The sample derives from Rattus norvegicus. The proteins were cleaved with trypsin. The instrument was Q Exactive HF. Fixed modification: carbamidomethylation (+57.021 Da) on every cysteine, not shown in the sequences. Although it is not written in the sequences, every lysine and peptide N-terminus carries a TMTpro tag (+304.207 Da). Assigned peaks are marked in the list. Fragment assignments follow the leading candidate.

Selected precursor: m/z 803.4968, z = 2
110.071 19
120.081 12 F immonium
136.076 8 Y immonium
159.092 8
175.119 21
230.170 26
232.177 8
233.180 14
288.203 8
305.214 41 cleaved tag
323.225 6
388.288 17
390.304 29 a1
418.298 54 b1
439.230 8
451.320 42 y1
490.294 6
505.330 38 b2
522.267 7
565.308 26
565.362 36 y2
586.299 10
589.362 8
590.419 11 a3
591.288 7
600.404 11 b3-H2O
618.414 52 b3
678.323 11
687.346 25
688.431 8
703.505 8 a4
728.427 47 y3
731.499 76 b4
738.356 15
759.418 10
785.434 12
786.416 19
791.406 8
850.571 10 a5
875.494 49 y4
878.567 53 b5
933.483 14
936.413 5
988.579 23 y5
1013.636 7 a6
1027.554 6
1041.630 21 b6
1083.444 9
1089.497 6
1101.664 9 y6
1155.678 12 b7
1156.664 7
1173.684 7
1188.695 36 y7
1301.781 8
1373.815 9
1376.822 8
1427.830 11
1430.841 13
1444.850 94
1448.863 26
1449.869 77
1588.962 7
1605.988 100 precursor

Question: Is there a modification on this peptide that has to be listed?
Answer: None.

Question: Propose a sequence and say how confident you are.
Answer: ISLLFYNK, very strong, 99%

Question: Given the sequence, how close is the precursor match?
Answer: The calculated m/z equals 803.4966; accordingly, the error equals +0.2 ppm.

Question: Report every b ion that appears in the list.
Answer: b1, b2, b3, b4, b5, b6 and b7.

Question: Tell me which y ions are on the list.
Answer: y1, y2, y3, y4, y5, y6 and y7.